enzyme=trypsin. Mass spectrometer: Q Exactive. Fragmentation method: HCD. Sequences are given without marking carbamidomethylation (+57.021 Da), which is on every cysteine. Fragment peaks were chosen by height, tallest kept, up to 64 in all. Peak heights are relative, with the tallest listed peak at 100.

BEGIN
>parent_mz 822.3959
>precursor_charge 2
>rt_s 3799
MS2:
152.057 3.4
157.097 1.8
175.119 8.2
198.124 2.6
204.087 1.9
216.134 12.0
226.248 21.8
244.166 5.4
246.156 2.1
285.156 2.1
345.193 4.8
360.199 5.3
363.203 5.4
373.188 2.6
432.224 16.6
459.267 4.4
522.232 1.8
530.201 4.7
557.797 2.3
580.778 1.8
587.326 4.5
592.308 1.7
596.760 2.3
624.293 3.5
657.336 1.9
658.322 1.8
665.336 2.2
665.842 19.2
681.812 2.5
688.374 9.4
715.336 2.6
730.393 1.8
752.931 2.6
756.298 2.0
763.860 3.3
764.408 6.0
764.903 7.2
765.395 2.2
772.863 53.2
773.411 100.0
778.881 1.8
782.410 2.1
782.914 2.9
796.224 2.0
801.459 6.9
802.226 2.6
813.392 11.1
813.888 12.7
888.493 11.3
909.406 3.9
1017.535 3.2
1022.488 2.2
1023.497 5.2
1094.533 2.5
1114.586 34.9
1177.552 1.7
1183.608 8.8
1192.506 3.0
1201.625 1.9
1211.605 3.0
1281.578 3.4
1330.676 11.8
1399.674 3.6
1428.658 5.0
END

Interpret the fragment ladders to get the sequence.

Precursor at m/z 822.3959 and 2+, hence neutral mass 1642.777 Da.

y ions, from the C-terminus, starting at water plus a proton (19.018):
y1 175.119: +156.101 = R
y2 246.156: +71.037 = A
y3 360.199: +114.043 = N
y4 459.267: +99.068 = V
y5 587.326: +128.059 = Q
y6 688.374: +101.048 = T
y7 801.459: +113.085 = L/I
y8 888.493: +87.034 = S
y9 1017.535: +129.042 = E
y10 1114.586: +97.051 = P
y11 1281.578: +166.992 = S(+79.97)
y12 1428.658: +147.080 = F
How far from the last y ion to MH+? 215.13 = a gap that could be K + S

b series, N-terminal end first, starting from the mass of a proton (1.007):
b2 216.134: +215.127 = a gap that could be K + S
b3 363.203: +147.069 = F
b4 530.201: +166.998 = S(+79.97)
b6 756.298: +226.097 = a gap that could be E + P

That gives [215.127]FS(ph)PESLTQVNAR; these steps do not settle the rest. I and L are not distinguished.

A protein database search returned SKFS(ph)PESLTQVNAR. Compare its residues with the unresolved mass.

SK accounts for the 215.127 gap (calc. 215.127).
Whole peptide: calculated 1642.772 Da, measured 1642.777.

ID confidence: very high
Interpreted peaks:
y1 175.119
b2-H2O 198.124
b2 216.134
y2 246.156
VNA internal 285.156
b3-H2O 345.193
y3 360.199
b3 363.203
b4-H3PO4 432.224
y4 459.267
b4 530.201
y10++ 557.797
y5 587.326
y11-H3PO4++ 592.308
b6-H3PO4 658.322
y12-H3PO4++ 665.842
y6 688.374
b6 756.298
precursor-H3PO4++ 773.411
y13++ 778.881
y7 801.459
precursor-H2O++ 813.392
precursor-NH3++ 813.888
y8 888.493
y9 1017.535
y10 1114.586
y11-H3PO4 1183.608
y11 1281.578
y12-H3PO4 1330.676
y12 1428.658